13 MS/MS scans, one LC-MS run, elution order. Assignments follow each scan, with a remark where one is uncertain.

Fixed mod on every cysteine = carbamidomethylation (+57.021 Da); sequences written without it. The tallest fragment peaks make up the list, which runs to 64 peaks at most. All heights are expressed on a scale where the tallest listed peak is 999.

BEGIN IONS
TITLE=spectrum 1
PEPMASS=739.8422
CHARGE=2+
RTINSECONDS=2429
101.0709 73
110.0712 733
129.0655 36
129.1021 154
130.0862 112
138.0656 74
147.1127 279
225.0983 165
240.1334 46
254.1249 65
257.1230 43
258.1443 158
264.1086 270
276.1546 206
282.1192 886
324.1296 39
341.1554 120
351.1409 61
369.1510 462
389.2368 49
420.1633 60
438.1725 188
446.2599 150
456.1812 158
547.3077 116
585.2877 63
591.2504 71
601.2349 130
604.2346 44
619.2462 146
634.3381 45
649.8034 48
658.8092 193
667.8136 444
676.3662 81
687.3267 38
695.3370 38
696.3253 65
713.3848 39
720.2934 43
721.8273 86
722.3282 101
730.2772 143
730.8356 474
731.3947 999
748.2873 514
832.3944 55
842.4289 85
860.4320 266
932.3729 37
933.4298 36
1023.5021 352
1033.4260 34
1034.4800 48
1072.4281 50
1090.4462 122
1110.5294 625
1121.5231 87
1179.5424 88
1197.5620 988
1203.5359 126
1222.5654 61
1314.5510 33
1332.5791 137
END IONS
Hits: {"SGHSSYEPSTGLEK": "very strong, 99%"}
PTMs: none; Explained intensity: 91%
Peak assignments: 147.1127 is y1 +K, 276.1546 is y2 +E, 389.2368 is y3 +L, 446.2599 is y4 +G, 547.3077 is y5 +T, 634.3381 is y6 +S, 731.3947 is y7 +P, 860.4320 is y8 +E, 1023.5021 is y9 +Y, 1110.5294 is y10 +S, 1197.5620 is y11 +S, 667.8136 is y12++ +H, 696.3253 is y13++ +G, 282.1192 is b3 +SGH, 369.1510 is b4 +S, 456.1812 is b5 +S, 619.2462 is b6 +Y, 748.2873 is b7 +E, 932.3729 is b9 +PS, 1033.4260 is b10 +T, 1090.4462 is b11 +G, 1203.5359 is b12 +L, 1332.5791 is b13 +E, 129.1021 is y1-H2O, 130.0862 is y1-NH3, 258.1443 is y2-H2O, 713.3848 is y7-H2O, 842.4289 is y8-H2O, 1179.5424 is y11-H2O, 658.8092 is y12-H2O++, 264.1086 is b3-H2O, 351.1409 is b4-H2O, 438.1725 is b5-H2O, 601.2349 is b6-H2O, 730.2772 is b7-H2O, 1072.4281 is b11-H2O, 1314.5510 is b13-H2O, 254.1249 is a3, 341.1554 is a4, 591.2504 is a6, 720.2934 is a7, 730.8356 is precursor-H2O++, 225.0983 is int HS, 585.2877 is int PSTGLE, 110.0712 is imm H

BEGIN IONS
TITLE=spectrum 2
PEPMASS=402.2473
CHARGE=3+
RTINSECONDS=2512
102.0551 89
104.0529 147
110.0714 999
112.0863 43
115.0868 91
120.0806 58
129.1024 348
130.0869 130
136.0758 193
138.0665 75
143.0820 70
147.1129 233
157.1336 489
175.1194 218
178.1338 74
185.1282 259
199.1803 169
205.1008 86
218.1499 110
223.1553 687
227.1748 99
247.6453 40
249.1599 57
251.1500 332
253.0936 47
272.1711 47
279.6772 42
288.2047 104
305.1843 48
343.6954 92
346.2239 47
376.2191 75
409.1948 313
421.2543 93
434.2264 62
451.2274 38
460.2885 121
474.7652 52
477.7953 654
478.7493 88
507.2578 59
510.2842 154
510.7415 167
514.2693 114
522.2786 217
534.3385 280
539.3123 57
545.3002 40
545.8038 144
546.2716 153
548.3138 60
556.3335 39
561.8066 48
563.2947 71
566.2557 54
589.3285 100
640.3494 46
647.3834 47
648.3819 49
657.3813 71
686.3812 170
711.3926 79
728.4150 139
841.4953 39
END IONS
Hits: {"HIIIATGARPR": "very strong, 99%"}
PTMs: none; Explained intensity: 52%
Peak assignments: 175.1194 is y1 +R, 272.1711 is y2 +P, 556.3335 is y5 +GAR, 657.3813 is y6 +T, 728.4150 is y7 +A, 841.4953 is y8 +I, 421.2543 is y8++, 477.7953 is y9++ +I, 534.3385 is y10++ +I, 251.1500 is b2 +HI, 539.3123 is y5-NH3, 640.3494 is y6-NH3, 711.3926 is y7-NH3, 346.2239 is b3-H2O, 223.1553 is a2, 157.1336 is int IA-CO, 185.1282 is int IA, 199.1803 is int II-CO, 227.1748 is int II, 110.0714 is imm H, 112.0863 is imm R-NH3
Probable second peptide in the scan: RHDIPETLAR [z=3] - 409.1948 is b3, 460.2885 is y4, 522.2786 is b4, 589.3285 is y5, 686.3812 is y6

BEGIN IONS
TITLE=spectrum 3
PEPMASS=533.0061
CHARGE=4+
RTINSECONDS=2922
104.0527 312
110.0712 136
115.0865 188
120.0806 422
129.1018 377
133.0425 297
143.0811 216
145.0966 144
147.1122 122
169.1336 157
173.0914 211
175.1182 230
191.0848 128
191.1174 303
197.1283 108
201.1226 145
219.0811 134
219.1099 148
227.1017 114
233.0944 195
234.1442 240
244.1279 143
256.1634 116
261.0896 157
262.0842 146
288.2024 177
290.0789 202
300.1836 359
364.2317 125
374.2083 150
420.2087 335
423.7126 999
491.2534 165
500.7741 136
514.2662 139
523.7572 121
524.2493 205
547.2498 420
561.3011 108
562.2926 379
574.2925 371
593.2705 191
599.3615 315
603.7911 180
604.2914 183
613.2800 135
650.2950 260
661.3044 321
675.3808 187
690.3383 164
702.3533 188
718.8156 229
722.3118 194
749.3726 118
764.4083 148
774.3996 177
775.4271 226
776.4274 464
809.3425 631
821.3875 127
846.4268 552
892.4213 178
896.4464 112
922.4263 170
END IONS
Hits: {"MEDPEGGAKPQFDGAPAAGRK": "weak, 60%"}
Peak assignments: 147.1122 is y1 +K, 599.3615 is y6, 300.1836 is y6++, 764.4083 is y16++, 261.0896 is b2 +ME, 129.1018 is y1-H2O, 233.0944 is a2, 104.0527 is imm M, 120.0806 is imm F

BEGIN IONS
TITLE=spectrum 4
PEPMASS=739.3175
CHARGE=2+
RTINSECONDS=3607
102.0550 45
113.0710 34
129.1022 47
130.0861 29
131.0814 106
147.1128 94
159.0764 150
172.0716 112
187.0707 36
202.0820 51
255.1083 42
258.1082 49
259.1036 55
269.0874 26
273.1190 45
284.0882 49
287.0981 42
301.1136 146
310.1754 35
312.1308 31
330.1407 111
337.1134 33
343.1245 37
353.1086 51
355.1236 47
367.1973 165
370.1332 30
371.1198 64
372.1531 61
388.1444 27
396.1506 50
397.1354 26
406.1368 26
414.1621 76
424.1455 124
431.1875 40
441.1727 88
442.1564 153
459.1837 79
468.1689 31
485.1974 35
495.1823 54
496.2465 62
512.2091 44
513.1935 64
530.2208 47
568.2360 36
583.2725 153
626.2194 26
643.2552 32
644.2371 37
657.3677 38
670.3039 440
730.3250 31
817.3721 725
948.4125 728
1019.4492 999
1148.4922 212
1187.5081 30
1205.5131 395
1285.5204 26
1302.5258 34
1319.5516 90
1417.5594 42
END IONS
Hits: {"ASNGEAMFSSEGYK": "very strong, 99%"}
PTMs: none; Explained intensity: 84%
Peak assignments: 147.1128 is y1 +K, 310.1754 is y2 +Y, 367.1973 is y3 +G, 583.2725 is y5 +SE, 670.3039 is y6 +S, 817.3721 is y7 +F, 948.4125 is y8 +M, 1019.4492 is y9 +A, 1148.4922 is y10 +E, 1205.5131 is y11 +G, 1319.5516 is y12 +N, 159.0764 is b2 +AS, 273.1190 is b3 +N, 330.1407 is b4 +G, 459.1837 is b5 +E, 530.2208 is b6 +A, 129.1022 is y1-H2O, 130.0861 is y1-NH3, 1187.5081 is y11-H2O, 1302.5258 is y12-NH3, 255.1083 is b3-H2O, 312.1308 is b4-H2O, 441.1727 is b5-H2O, 442.1564 is b5-NH3, 512.2091 is b6-H2O, 513.1935 is b6-NH3, 643.2552 is b7-H2O, 644.2371 is b7-NH3, 131.0814 is a2, 431.1875 is a5, 172.0716 is int NG, 187.0707 is int GE, 202.0820 is int SN, 258.1082 is int GEA, 259.1036 is int SNG, 301.1136 is int NGE, 372.1531 is int NGEA, 388.1444 is int SNGE, 102.0550 is imm E

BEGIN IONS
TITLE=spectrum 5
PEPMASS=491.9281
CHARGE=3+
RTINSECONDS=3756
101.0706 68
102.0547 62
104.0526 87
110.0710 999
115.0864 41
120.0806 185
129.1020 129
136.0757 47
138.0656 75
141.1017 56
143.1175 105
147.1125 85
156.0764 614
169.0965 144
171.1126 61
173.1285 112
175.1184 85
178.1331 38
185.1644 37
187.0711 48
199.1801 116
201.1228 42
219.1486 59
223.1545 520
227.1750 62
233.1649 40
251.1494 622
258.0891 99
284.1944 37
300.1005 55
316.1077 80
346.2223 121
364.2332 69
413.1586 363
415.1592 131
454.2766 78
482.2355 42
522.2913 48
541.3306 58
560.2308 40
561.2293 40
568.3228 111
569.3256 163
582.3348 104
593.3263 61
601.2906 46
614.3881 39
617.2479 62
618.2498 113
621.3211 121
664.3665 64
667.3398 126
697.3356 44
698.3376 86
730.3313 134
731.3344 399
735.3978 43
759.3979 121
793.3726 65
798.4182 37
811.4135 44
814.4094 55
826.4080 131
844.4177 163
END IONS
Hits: {"RPTVQVGDPFTEK": "strong, 90%"}
PTMs: none; Explained intensity: 11%
Peak assignments: 147.1125 is y1 +K, 621.3211 is y5, 793.3726 is y7 +GD, 454.2766 is b4, 582.3348 is b5 +Q, 129.1020 is y1-H2O, 101.0706 is imm Q, 102.0547 is imm E, 120.0806 is imm F
Probable second peptide in the scan: HLLGFPCH [z=2] - 156.0764 is y1, 251.1494 is b2, 316.1077 is y2, 364.2332 is b3, 413.1586 is y3, 560.2308 is y4, 568.3228 is b5, 617.2479 is y5, 730.3313 is y6

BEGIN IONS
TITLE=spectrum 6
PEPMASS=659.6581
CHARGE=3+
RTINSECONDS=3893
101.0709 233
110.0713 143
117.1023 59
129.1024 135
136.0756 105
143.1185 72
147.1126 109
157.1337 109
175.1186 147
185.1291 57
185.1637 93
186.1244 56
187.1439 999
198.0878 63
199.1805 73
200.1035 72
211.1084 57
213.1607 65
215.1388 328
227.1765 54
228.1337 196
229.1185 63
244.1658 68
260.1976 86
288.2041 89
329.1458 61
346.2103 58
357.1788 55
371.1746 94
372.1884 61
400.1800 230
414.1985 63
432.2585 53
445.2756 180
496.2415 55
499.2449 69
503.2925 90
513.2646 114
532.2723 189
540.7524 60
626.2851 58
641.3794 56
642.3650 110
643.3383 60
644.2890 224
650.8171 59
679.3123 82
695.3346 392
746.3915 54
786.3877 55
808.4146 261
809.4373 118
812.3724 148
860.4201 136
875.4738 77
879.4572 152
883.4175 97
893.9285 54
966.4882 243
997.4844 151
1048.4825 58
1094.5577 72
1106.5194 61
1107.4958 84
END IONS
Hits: {"VQETADPAAQSAIYGEAQK": "very strong, 99%"}
PTMs: none; Explained intensity: 36%
Peak assignments: 147.1126 is y1 +K, 346.2103 is y3 +AQ, 532.2723 is y5 +GE, 695.3346 is y6 +Y, 808.4146 is y7 +I, 879.4572 is y8 +A, 966.4882 is y9 +S, 1094.5577 is y10 +Q, 228.1337 is b2 +VQ, 357.1788 is b3 +E, 644.2890 is b6 +TAD, 812.3724 is b8 +PA, 883.4175 is b9 +A, 129.1024 is y1-H2O, 211.1084 is b2-NH3, 626.2851 is b6-H2O, 329.1458 is int EAQ, 101.0709 is imm Q, 136.0756 is imm Y

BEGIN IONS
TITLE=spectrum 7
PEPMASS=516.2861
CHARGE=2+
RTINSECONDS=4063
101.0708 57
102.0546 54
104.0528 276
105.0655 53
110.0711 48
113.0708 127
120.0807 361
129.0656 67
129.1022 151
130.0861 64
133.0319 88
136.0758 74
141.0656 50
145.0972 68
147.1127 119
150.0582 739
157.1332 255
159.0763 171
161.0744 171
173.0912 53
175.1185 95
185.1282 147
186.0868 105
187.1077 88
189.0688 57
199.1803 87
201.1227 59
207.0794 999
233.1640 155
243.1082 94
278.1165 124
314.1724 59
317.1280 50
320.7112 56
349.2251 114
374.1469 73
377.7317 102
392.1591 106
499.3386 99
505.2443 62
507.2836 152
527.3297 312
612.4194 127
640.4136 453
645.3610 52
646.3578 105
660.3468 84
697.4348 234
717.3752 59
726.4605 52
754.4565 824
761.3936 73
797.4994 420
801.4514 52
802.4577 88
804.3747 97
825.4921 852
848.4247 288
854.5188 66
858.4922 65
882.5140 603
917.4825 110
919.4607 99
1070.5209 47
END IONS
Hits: {"RAVTVLGGAGM": "very strong, 99%"}
PTMs: none; Explained intensity: 65%
Peak assignments: 150.0582 is y1 +M, 207.0794 is y2 +G, 278.1165 is y3 +A, 392.1591 is y5 +GG, 505.2443 is y6 +L, 527.3297 is b5, 640.4136 is b6 +L, 320.7112 is b6++, 697.4348 is b7 +G, 349.2251 is b7++, 754.4565 is b8 +G, 377.7317 is b8++, 825.4921 is b9 +A, 882.5140 is b10 +G, 189.0688 is y2-H2O, 317.1280 is y4-H2O, 612.4194 is a6, 726.4605 is a8, 797.4994 is a9, 854.5188 is a10, 507.2836 is precursor-H2O++, 101.0708 is int GA-CO, 129.0656 is int GA, 186.0868 is int GGA, 201.1227 is int VT, 243.1082 is int GGAG, 104.0528 is imm M

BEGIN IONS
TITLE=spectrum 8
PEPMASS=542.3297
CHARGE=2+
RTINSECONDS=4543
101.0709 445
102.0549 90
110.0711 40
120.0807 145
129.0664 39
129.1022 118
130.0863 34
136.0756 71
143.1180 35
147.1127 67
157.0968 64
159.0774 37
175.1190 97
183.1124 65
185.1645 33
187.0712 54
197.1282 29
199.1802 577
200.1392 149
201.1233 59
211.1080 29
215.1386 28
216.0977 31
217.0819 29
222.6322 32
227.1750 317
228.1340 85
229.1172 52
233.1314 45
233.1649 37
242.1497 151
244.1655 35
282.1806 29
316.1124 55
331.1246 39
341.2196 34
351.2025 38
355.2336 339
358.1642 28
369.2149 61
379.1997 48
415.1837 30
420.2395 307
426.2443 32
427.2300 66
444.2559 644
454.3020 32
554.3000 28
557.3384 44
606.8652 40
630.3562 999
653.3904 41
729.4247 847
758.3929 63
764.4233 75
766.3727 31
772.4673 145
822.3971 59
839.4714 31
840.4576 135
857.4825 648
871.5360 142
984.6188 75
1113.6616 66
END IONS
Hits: {"LLQVSVPTAR": "very strong, 99%"}
PTMs: none; Explained intensity: 72%
Peak assignments: 175.1190 is y1 +R, 444.2559 is y4 +PTA, 630.3562 is y6 +SV, 729.4247 is y7 +V, 857.4825 is y8 +Q, 227.1750 is b2 +LL, 355.2336 is b3 +Q, 454.3020 is b4 +V, 426.2443 is y4-H2O, 427.2300 is y4-NH3, 839.4714 is y8-H2O, 840.4576 is y8-NH3, 420.2395 is y8-H2O++, 199.1802 is a2, 197.1282 is int VP, 200.1392 is int QV-CO, 228.1340 is int QV, 242.1497 is int LQ, 341.2196 is int LQV, 369.2149 is int VPTA, 101.0709 is imm Q
Probable second peptide in the scan: VGEEVEIVGIRPTTK [z=3] - 147.1127 is y1, 157.0968 is b2, 415.1837 is b4, 772.4673 is y7, 871.5360 is y8, 984.6188 is y9, 1113.6616 is y10

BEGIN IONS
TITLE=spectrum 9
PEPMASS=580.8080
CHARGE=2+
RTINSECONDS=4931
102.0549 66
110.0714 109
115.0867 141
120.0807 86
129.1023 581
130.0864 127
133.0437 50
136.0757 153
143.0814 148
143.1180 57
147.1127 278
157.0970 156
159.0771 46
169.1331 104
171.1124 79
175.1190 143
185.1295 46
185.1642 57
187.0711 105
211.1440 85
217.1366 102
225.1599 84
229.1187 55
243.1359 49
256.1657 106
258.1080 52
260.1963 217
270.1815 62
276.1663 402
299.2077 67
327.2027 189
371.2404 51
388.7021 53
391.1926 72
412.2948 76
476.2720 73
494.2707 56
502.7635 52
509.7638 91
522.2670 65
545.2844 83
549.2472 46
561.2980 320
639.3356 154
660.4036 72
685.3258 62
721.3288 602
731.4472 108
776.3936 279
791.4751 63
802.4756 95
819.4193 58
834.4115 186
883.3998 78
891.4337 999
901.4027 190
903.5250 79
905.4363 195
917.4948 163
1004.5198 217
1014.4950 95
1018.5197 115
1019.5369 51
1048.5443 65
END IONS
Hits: {"GVIGLCGIDTR": "very strong, 99%"}
PTMs: only the fixed ones; Explained intensity: 48%
Peak assignments: 175.1190 is y1 +R, 276.1663 is y2 +T, 391.1926 is y3 +D, 561.2980 is y5 +GI, 721.3288 is y6 +C, 834.4115 is y7 +L, 891.4337 is y8 +G, 1004.5198 is y9 +I, 502.7635 is y9++, 157.0970 is b2 +GV, 270.1815 is b3 +I, 327.2027 is b4 +G, 129.1023 is a2, 299.2077 is a4, 143.1180 is int IG-CO, 171.1124 is int IG, 229.1187 is int ID, 133.0437 is imm C(cam)

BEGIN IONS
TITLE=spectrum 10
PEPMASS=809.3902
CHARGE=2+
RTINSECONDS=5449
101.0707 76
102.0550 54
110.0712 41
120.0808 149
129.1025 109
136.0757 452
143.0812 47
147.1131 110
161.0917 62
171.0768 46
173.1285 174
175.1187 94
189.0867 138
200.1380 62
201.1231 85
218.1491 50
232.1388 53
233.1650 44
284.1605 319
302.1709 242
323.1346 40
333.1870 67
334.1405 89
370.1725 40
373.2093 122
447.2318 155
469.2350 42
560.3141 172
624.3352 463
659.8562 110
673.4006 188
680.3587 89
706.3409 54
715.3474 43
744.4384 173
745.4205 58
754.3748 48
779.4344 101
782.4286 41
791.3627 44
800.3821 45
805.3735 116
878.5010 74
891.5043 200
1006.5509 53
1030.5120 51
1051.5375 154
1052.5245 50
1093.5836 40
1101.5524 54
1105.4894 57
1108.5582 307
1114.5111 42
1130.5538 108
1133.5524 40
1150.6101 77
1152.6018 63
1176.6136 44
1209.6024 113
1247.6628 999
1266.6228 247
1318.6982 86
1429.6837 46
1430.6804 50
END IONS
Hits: {"STYGTGCFALLNTGR": "very strong, 99%"}
PTMs: only the fixed ones; Explained intensity: 40%
Peak assignments: 175.1187 is y1 +R, 232.1388 is y2 +G, 333.1870 is y3 +T, 447.2318 is y4 +N, 560.3141 is y5 +L, 673.4006 is y6 +L, 744.4384 is y7 +A, 891.5043 is y8 +F, 1051.5375 is y9 +C, 1108.5582 is y10 +G, 1209.6024 is y11 +T, 1266.6228 is y12 +G, 1429.6837 is y13 +Y, 715.3474 is y13++, 189.0867 is b2 +ST, 706.3409 is y13-H2O++, 171.0768 is b2-H2O, 334.1405 is b3-H2O, 161.0917 is a2, 800.3821 is precursor-H2O++, 120.0808 is imm F, 136.0757 is imm Y, 1430.6804 is y13 isotope

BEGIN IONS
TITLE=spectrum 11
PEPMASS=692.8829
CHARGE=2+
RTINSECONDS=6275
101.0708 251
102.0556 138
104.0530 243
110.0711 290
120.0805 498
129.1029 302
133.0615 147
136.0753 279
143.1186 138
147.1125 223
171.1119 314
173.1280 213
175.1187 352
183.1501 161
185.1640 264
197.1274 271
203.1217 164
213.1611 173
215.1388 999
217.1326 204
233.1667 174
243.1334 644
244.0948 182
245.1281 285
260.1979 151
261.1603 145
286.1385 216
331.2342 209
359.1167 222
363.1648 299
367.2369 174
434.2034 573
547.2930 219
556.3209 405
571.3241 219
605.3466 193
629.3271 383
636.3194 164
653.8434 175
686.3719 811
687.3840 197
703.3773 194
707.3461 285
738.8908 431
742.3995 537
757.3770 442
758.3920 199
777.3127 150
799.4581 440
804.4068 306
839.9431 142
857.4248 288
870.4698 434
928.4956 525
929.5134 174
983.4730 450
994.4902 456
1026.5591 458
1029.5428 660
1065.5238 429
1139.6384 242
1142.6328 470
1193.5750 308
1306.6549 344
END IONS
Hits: {"EILTELPEELAK": "very strong, 98%"}
PTMs: none; Explained intensity: 27%
Peak assignments: 147.1125 is y1 +K, 331.2342 is y3 +LA, 686.3719 is y6 +PEE, 799.4581 is y7 +L, 928.4956 is y8 +E, 1029.5428 is y9 +T, 1142.6328 is y10 +L, 243.1334 is b2 +EI, 129.1029 is y1-H2O, 102.0556 is a1, 215.1388 is a2
Probable second peptide in the scan: IGDDAMAVLQAHDWPGNIR [z=3] - 171.1119 is b2, 175.1187 is y1, 286.1385 is b3, 556.3209 is y5, 742.3995 is y6, 857.4248 is y7, 994.4902 is y8, 1065.5238 is y9, 1193.5750 is y10

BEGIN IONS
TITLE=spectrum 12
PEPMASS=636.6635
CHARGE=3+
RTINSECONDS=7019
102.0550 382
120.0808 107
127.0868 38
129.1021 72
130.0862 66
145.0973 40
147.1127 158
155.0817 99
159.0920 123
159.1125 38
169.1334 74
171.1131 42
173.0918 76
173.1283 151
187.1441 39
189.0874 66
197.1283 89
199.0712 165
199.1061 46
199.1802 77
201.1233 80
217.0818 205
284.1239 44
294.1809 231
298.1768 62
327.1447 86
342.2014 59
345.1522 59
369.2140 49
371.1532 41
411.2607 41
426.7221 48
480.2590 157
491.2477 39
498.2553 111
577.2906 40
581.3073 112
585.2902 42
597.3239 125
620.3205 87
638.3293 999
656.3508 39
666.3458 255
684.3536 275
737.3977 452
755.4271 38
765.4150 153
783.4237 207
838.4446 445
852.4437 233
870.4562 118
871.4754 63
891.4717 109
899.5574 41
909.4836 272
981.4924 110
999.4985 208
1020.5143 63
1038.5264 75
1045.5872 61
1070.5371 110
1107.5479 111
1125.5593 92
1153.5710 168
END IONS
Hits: {"VPTLGESVSEATVGTWFK": "strong, 95%"}
PTMs: none; Explained intensity: 90%
Peak assignments: 147.1127 is y1 +K, 294.1809 is y2 +F, 480.2590 is y3 +W, 581.3073 is y4 +T, 638.3293 is y5 +G, 737.3977 is y6 +V, 838.4446 is y7 +T, 909.4836 is y8 +A, 1038.5264 is y9 +E, 1125.5593 is y10 +S, 197.1283 is b2 +VP, 298.1768 is b3 +T, 411.2607 is b4 +L, 597.3239 is b6 +GE, 684.3536 is b7 +S, 783.4237 is b8 +V, 870.4562 is b9 +S, 999.4985 is b10 +E, 1070.5371 is b11 +A, 129.1021 is y1-H2O, 130.0862 is y1-NH3, 620.3205 is y5-H2O, 891.4717 is y8-H2O, 1020.5143 is y9-H2O, 1107.5479 is y10-H2O, 666.3458 is b7-H2O, 765.4150 is b8-H2O, 852.4437 is b9-H2O, 981.4924 is b10-H2O, 1153.5710 is b12-H2O, 169.1334 is a2, 755.4271 is a8, 145.0973 is int AT-CO, 155.0817 is int AT-H2O, 171.1131 is int LG, 173.0918 is int AT, 173.1283 is int TV-CO, 189.0874 is int ES-CO, 199.0712 is int ES-H2O, 199.1061 is int PT, 201.1233 is int TV, 217.0818 is int ES, 369.2140 is int PTLG, 498.2553 is int PTLGE, 585.2902 is int PTLGES, 102.0550 is imm E, 120.0808 is imm F, 159.0920 is imm W

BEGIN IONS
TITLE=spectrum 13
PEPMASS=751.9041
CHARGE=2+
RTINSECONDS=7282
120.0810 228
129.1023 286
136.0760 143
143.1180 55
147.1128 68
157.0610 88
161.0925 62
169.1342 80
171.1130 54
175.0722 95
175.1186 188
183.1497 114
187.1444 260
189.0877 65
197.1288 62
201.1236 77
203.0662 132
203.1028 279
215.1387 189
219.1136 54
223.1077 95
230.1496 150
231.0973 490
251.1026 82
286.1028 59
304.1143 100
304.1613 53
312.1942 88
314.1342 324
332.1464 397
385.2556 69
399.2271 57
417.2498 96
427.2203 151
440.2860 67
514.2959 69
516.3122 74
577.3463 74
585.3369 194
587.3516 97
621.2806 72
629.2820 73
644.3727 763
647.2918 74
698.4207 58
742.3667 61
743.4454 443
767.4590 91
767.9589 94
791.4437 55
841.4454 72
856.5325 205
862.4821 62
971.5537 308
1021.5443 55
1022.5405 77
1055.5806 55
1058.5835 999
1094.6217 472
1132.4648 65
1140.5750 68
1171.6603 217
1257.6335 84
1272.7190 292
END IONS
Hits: {"TETISDLVGAVLER": "very strong, 99%"}
PTMs: none; Explained intensity: 65%
Peak assignments: 175.1186 is y1 +R, 304.1613 is y2 +E, 417.2498 is y3 +L, 516.3122 is y4 +V, 587.3516 is y5 +A, 644.3727 is y6 +G, 743.4454 is y7 +V, 856.5325 is y8 +L, 971.5537 is y9 +D, 1058.5835 is y10 +S, 1171.6603 is y11 +I, 1272.7190 is y12 +T, 231.0973 is b2 +TE, 332.1464 is b3 +T, 647.2918 is b6 +ISD, 314.1342 is b3-H2O, 427.2203 is b4-H2O, 629.2820 is b6-H2O, 742.3667 is b7-H2O, 841.4454 is b8-H2O, 203.1028 is a2, 143.1180 is int AV-CO, 171.1130 is int AV, 175.0722 is int SD-CO, 187.1444 is int TI-CO, 197.1288 is int TI-H2O, 201.1236 is int IS, 203.0662 is int SD, 215.1387 is int TI

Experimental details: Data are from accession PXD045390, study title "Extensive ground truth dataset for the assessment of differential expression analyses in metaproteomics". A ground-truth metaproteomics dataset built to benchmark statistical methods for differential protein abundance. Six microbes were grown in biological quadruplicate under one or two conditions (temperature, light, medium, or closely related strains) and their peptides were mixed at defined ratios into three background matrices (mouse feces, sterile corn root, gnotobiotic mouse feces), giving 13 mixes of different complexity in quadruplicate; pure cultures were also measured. The protease used was trypsin. Mass spectrometer Orbitrap Exploris 480, fragmentation HCD.